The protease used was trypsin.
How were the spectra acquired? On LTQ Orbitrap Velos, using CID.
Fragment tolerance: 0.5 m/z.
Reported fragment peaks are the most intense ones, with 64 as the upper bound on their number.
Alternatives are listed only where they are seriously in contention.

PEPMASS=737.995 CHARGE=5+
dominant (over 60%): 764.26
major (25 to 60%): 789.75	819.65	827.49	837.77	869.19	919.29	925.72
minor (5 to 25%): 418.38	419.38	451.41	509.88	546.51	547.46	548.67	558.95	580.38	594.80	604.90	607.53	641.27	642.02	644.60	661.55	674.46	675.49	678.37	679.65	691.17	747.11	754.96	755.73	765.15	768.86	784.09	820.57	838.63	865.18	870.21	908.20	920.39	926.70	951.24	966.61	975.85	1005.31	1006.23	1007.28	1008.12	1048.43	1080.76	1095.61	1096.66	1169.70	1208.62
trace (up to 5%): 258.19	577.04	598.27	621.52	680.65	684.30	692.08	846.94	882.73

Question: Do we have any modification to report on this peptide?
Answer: Yes, an iTRAQ 8-plex tag on the N-terminus and an iTRAQ 8-plex tag on K25.

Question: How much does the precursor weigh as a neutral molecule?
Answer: 3684.939 Da, where the mass equals 5 times (m/z − 1.00728).

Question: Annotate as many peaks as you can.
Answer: 607.53: y2, 594.80: y7 2+, 644.60: y8 2+, 764.26: y11 2+, 837.77: y12 2+, 919.29: y13 2+, 975.85: y14 2+, 577.04: b7 2+, 641.27: b8 2+, 691.17: b9 2+, 754.96: b10 2+, 819.65: b11 2+, 869.19: b12 2+, 925.72: b13 2+, 1007.28: b14 2+, 908.20: b21 3+, 966.61: y14-H2O 2+

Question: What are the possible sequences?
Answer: (+304.21)-NSDRLFDEVQEVIYFPAAVHSDLEK(+304.21)R [0.99]

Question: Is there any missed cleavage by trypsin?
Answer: 2, on the C-terminal side of R4 and K25.

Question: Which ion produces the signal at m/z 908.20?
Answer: The peak at m/z 908.20 belongs to b21 3+, i.e. the first 21 residues (NSDRLFDEVQEVIYFPAAVHS), charge 3+.

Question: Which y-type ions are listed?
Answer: y2, y7, y8, y11, y12, y13 and y14.